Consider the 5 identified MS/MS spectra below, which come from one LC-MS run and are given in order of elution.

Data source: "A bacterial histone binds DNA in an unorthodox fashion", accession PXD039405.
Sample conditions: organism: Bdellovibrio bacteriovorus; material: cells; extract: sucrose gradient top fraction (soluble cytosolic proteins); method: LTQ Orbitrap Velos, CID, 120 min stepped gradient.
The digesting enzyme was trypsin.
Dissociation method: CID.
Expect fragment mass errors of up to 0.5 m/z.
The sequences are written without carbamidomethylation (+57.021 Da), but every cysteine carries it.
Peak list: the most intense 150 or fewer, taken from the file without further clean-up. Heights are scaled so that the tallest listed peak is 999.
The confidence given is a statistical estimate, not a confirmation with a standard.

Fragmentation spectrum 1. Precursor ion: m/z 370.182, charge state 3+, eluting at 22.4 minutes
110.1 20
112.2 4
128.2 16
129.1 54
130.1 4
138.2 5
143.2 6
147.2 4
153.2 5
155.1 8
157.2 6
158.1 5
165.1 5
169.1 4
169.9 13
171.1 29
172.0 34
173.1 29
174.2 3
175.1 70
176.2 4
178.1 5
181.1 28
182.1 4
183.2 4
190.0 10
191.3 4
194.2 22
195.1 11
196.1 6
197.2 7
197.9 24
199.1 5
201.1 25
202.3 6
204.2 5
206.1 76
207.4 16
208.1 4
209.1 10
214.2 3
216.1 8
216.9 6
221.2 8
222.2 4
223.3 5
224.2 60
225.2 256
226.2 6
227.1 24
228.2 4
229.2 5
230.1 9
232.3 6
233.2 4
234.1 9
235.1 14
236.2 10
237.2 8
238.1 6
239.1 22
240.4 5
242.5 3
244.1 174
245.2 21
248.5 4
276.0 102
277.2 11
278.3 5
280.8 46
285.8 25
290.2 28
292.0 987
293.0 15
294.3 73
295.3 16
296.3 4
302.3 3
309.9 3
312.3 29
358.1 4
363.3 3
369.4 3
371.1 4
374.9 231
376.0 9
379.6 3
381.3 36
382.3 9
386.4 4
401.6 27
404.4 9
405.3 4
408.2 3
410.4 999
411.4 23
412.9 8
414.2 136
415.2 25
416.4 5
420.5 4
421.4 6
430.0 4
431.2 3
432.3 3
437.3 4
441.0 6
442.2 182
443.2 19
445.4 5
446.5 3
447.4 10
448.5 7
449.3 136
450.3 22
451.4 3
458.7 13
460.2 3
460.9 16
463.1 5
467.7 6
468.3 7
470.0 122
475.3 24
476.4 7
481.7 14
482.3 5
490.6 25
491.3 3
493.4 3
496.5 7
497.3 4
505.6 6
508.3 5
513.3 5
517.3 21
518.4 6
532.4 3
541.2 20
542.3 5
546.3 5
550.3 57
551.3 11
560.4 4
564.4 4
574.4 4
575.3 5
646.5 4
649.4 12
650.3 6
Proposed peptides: {"ECAVVTHHR": 0.99}
Calculated mass: 1107.5244 Da; Backbone bonds with an ion: 6 of 8; Protein match: Proline--tRNA ligase (proS, Q6MIW2)
Explained peaks:
ion	m/z
y1+	175.1
y3++	225.2
y4++	276.0
b2+	290.2
y2-H2O+	294.3
y2+	312.3
y6++	374.9
y7++	410.4
b4-H2O+	442.2
b4-H2O+ isotope	443.2
y3+	449.3
y3+ isotope	450.3
y4+	550.3
y4+ isotope	551.3

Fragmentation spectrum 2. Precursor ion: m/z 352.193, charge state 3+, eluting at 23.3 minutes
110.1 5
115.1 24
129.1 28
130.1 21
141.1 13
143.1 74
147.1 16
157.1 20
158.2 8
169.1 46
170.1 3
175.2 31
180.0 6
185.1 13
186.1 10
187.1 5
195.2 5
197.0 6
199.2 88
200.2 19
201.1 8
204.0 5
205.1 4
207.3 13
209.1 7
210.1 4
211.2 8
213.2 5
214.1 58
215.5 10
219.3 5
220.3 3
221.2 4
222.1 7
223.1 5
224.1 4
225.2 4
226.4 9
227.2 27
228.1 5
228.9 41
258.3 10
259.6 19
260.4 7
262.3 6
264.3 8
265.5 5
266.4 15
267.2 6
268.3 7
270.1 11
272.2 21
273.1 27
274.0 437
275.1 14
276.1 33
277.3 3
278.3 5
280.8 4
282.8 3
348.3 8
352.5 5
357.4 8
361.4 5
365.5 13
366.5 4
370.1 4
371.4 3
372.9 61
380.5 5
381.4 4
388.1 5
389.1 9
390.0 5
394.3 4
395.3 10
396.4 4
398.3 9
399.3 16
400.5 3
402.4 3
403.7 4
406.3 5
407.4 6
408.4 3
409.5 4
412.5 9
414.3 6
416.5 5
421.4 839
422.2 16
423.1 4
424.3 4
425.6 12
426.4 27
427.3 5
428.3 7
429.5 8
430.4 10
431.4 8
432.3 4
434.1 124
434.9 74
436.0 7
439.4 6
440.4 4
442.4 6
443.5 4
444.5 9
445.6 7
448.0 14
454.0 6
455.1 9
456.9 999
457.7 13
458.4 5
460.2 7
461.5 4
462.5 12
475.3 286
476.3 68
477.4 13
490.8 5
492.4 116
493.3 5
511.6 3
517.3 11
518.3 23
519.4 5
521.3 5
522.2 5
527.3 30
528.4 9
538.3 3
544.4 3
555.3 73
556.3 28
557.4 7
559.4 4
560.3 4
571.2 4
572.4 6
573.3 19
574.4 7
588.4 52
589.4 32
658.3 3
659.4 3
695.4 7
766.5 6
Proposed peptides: {"AAAPARPSADK": 0.99}
Calculated mass: 1053.5567 Da; Backbone bonds with an ion: 4 of 10; Protein match: Chemotaxis protein (B9G79_09725, A0A1Z3N8P6)
Explained peaks:
ion	m/z
a2+	115.1
y1-H2O+	129.1
b2+	143.1
b3+	214.1
y7++	372.9
y8++	421.4
y9++	456.9
y10++	492.4

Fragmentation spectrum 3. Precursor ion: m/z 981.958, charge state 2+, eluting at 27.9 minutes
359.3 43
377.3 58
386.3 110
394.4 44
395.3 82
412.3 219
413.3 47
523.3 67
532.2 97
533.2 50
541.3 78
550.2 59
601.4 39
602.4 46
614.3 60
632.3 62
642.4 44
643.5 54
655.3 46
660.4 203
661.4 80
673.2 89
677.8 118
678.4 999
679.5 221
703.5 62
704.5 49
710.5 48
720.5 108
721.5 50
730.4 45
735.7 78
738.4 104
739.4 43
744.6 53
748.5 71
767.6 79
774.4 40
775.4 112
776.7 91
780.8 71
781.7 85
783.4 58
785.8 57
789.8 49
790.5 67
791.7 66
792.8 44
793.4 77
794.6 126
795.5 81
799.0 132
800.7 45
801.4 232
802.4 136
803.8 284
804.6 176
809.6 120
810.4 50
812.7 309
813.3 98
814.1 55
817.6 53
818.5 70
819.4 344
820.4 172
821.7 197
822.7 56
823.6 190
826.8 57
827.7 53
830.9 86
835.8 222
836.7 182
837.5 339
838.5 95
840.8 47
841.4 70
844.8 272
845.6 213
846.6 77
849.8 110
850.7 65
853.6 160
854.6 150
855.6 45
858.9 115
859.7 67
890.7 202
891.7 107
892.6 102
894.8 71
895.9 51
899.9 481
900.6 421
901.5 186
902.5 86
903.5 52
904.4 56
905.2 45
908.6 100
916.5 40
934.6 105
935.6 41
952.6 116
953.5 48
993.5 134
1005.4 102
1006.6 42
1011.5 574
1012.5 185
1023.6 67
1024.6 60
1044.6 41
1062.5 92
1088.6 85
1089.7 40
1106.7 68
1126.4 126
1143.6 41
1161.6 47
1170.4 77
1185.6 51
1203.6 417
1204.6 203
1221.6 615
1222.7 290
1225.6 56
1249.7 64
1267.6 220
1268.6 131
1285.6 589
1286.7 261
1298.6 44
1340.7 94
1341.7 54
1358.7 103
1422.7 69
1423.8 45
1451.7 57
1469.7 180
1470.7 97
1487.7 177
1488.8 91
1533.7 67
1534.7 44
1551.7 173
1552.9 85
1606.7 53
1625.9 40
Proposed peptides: {"ERLTTHVDAM[Oxidation]DHEHQK": 0.99}
Calculated mass: 1961.9014 Da; Backbone bonds with an ion: 9 of 15; Protein match: Hemerythrin-like domain-containing protein (B9G79_01835, A0A1Z3N4Q9)
Explained peaks:
ion	m/z
y3+	412.3
y3+ isotope	413.3
y4-H2O+	523.3
y4+	541.3
b5+	601.4
y5+	678.4
y5+ isotope	679.5
a6+	710.5
b6-H2O+	720.5
b6+	738.4
b6+ isotope	739.4
y6+	793.4
a7+	809.6
b7-H2O+	819.4
b7+	837.5
b7+ isotope	838.5
b8-H2O+	934.6
b8+	952.6
b8+ isotope	953.5
y8-H2O+	993.5
y8+	1011.5
y8+ isotope	1012.5
b9+	1023.6
y9+	1126.4
y10+	1225.6
b11-H2O+	1267.6
b11+	1285.6
b11+ isotope	1286.7
b12+	1422.7
b12+ isotope	1423.8
b13-H2O+	1533.7
b13+	1551.7
b13+ isotope	1552.9

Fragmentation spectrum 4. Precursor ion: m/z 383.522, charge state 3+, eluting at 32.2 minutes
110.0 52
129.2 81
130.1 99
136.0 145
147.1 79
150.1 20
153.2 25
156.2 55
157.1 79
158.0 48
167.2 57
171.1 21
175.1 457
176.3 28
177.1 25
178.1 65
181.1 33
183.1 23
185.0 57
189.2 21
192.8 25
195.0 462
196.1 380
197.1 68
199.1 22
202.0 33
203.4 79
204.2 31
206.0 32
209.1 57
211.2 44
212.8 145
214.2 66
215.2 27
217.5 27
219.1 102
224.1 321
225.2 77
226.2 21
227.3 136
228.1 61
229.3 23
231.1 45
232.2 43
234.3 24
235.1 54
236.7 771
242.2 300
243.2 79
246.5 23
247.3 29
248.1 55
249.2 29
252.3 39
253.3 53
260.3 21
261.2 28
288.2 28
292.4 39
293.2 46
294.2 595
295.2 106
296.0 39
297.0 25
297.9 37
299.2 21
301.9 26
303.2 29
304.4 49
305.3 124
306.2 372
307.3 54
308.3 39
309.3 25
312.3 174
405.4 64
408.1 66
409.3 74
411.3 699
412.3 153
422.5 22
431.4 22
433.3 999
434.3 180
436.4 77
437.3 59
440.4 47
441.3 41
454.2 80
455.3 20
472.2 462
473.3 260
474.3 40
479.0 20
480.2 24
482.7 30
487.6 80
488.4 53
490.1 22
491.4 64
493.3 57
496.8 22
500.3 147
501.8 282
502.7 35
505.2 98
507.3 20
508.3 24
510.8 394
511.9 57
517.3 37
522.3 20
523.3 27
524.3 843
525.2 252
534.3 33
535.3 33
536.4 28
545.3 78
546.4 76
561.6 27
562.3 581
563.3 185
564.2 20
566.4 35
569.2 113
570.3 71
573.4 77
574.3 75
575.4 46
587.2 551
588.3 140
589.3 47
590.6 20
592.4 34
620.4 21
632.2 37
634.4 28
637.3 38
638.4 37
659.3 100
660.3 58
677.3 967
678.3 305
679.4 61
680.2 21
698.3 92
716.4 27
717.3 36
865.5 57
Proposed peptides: {"RLYEDMGHK": 0.99}
Calculated mass: 1147.5444 Da; Backbone bonds with an ion: 4 of 8; Protein match: Dephospho-CoA kinase (coaE, Q6MIK8)
Explained peaks:
ion	m/z
imm. H	110.0
a1+ or y1-H2O+	129.2
y1-NH3+	130.1
imm. Y	136.0
y1+	147.1
y4++	236.7
a2+	242.2
y5++	294.2
b3+ or b7++	433.3
y4+	472.2
b8++	501.8
b4+	562.3
b4+ isotope	563.3
y5-H2O+	569.2
y5+	587.2
y5+ isotope	588.3
b5-H2O+	659.3
b5+	677.3
b5+ isotope	678.3
y6+	716.4

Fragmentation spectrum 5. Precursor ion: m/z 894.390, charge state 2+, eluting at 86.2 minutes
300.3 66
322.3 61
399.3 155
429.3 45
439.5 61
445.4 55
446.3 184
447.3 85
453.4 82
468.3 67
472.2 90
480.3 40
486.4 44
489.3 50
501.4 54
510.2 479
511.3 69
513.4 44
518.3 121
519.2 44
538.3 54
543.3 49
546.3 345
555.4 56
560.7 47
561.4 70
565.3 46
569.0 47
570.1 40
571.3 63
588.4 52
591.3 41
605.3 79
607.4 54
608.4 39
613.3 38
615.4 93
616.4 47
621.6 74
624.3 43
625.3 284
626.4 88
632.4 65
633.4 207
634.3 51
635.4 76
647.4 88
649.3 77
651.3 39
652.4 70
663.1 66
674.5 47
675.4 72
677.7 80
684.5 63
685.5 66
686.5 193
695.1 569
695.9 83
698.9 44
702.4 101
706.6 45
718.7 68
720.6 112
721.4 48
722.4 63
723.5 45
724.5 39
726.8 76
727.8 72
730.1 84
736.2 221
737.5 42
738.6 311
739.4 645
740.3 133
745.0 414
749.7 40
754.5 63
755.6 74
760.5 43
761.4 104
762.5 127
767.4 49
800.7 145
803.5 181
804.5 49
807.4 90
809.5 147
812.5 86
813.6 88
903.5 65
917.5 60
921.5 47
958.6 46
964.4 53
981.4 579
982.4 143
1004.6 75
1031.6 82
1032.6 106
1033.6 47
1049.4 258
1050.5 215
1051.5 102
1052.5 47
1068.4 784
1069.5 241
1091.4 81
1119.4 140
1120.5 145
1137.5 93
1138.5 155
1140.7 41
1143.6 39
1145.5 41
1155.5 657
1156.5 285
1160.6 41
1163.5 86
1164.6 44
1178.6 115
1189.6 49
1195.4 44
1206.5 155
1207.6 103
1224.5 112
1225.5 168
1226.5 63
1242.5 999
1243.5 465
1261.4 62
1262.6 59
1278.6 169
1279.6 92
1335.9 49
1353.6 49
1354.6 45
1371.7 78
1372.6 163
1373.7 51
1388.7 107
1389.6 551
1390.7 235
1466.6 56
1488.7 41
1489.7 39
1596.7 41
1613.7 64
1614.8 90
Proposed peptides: {"GIEVFSSSNQNDGMM[Oxidation]R": 0.85, "GIEVFSSSNQNDGM[Oxidation]MR": 0.15}
The fragments leave the site open.
Calculated mass: 1786.7614 Da; Backbone bonds with an ion: 14 of 15; Protein match: Lipoprotein (B9G79_08950, A0A1Z3N883)
Explained peaks (top candidate):
ion	m/z
b3+	300.3
y2+	322.3
b4+	399.3
y3+	453.4
y4+	510.2
y4+ isotope	511.3
a5+	518.3
b5+	546.3
a6+	605.3
b6-H2O+	615.4
b6-H2O+ isotope	616.4
y5+	625.3
y5+ isotope	626.4
b6+	633.4
b6+ isotope	634.3
y12-H2O++	686.5
y12++	695.1
b7-H2O+	702.4
y6-NH3+	722.4
y6+	739.4
y6+ isotope	740.3
y13++	745.0
b8+	807.4
y14++	809.5
b9-H2O+	903.5
b9+	921.5
y8-NH3+	964.4
y8+	981.4
y8+ isotope	982.4
b10-NH3+	1032.6
b10-NH3+ isotope	1033.6
b10+	1049.4
y9+	1068.4
y9+ isotope	1069.5
y10-H2O+	1137.5
b11-H2O+	1145.5
y10+	1155.5
y10+ isotope	1156.5
b11+	1163.5
b11+ isotope	1164.6
y11-H2O+	1224.5
y11-NH3+	1225.5
y11-NH3+ isotope	1226.5
y11+	1242.5
y11+ isotope	1243.5
b12+	1278.6
b12+ isotope	1279.6
y12-H2O+	1371.7
y12+	1389.6
y12+ isotope	1390.7
b14+	1466.6
y13+	1488.7
y13+ isotope	1489.7
b15-NH3+	1596.7
b15+	1613.7